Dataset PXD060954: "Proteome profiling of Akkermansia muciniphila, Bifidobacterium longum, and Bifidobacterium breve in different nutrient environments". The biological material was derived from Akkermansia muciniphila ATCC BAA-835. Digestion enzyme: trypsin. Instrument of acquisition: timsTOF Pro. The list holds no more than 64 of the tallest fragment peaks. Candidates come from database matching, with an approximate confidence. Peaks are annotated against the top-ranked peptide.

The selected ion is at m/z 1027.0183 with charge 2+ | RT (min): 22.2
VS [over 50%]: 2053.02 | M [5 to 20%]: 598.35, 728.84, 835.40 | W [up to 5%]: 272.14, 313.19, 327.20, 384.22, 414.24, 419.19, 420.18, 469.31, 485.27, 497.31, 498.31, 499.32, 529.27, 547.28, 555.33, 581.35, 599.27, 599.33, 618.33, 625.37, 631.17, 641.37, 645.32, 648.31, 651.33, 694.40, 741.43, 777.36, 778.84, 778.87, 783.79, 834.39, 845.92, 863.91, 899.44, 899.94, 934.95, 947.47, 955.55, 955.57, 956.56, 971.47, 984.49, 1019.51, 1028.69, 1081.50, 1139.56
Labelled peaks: b4 at 327.20; b5 at 384.22; y3 at 419.19; a6 at 469.31; b6 at 497.31; y4-H2O at 529.27; y4 at 547.28; b7 at 598.35; y13 2+ at 778.87; y7 at 834.39; y14 2+ at 835.40; y15 2+ at 863.91; y16 2+ at 899.44; y16 2+ isotope at 899.94; y17 2+ at 934.95; y8 at 947.47; b10 at 955.57; precursor at 2053.02
Candidate: AIAAGITPIFC[Trioxidation]IGETKDER, highly likely, 85%; else something else, less likely, 15%
Chemical formula: C88H145N23O31S
Calculated mass: 2052.0198 Da
Precursor error: +1.1 ppm
From protein: Triosephosphate isomerase (tpiA, B2UP29)
Species: Akkermansia muciniphila
Measured neutral mass: 2052.022 Da